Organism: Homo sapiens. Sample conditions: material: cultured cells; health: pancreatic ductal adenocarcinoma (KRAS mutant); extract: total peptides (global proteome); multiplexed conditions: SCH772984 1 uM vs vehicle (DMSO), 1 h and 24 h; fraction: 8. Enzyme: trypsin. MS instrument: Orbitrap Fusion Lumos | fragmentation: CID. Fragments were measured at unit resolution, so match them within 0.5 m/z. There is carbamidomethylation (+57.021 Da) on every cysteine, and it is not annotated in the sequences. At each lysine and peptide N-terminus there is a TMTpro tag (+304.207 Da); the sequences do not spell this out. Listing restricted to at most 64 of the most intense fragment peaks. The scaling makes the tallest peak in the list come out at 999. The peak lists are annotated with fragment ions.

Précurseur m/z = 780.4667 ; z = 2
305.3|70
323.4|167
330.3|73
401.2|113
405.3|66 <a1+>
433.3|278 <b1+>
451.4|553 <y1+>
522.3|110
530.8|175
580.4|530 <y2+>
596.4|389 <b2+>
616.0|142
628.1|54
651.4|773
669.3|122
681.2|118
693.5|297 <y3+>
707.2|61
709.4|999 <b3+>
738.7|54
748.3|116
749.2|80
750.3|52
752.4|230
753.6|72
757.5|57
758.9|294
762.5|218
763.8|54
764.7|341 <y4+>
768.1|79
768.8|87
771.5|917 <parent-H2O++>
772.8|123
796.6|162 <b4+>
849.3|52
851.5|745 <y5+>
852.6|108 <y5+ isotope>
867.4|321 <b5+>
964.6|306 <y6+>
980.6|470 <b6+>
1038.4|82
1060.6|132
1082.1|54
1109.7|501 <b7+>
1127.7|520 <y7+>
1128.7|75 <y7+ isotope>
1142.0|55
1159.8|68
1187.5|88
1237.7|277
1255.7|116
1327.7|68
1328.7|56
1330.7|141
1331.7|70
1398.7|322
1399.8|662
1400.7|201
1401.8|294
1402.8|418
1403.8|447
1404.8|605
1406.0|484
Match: QYISAIEK
Confidence: 0.99
Other contenders: n/a
Calculated mass: 1558.9216 Da; Mass error: -1.8 ppm; Matched intensity: 48%; Cleavages seen: 7 of 7; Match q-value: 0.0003; Protein match: Coiled-coil domain-containing protein 91 (CCDC91, Q7Z6B0); Location: 235-242; Precursor neutral mass: 1558.919 Da